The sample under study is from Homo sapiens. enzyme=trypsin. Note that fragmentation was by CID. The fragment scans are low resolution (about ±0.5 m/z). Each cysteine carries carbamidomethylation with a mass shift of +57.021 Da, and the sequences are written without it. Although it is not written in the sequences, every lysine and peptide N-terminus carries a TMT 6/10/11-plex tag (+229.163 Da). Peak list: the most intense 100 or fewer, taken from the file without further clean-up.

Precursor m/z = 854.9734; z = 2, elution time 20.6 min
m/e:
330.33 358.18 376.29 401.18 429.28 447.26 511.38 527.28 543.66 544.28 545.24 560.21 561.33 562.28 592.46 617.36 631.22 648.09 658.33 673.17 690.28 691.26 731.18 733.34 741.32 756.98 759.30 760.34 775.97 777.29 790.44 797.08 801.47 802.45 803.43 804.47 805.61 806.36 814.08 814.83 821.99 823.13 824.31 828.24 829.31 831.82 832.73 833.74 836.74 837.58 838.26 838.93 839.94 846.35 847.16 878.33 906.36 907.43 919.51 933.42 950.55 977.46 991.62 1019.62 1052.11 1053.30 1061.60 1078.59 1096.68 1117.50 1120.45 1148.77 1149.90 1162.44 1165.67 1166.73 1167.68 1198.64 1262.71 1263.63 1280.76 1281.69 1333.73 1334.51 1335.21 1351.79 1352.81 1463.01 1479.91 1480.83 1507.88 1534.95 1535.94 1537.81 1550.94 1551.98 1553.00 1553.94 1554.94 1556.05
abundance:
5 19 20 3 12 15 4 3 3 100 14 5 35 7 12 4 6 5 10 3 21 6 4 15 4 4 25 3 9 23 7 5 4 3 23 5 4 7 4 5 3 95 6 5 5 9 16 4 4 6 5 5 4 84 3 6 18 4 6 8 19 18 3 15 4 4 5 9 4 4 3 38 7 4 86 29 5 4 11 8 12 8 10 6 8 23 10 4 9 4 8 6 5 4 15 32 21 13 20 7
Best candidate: QADSQFLENAK
Probability correct: 0.90
PTMs: only the fixed ones | Formula: C69[13C]8H123N17[15N]2O24 | Calculated monoisotopic mass: 1707.9197 Da | Matched intensity: 53% | Protein: Band 4.1-like protein 2 (EPB41L2, O43491) | Location: 389-399 | Specificity: one end was not made by the enzyme
Annotated peaks:
376.29 y1
447.26 y2
561.33 y3
690.28 y4
803.43 y5
950.55 y6
1078.59 y7
1165.67 y8
1280.76 y9
1351.79 y10
358.18 b1
429.28 b2
544.28 b3
631.22 b4
759.30 b5
906.36 b6
1019.62 b7
1333.73 b10
933.42 y6-NH3
1061.60 y7-NH3
527.28 b3-NH3
741.32 b5-H2O
330.33 a1
401.18 a2
1262.71 b9 or y9-H2O
846.35 precursor-H2O(2+)
545.24 b3 13C
562.28 y3 13C
691.26 y4 13C
760.34 b5 13C
804.47 y5 13C
907.43 b6 13C
1166.73 y8 13C
1281.69 y9 13C
1352.81 y10 13C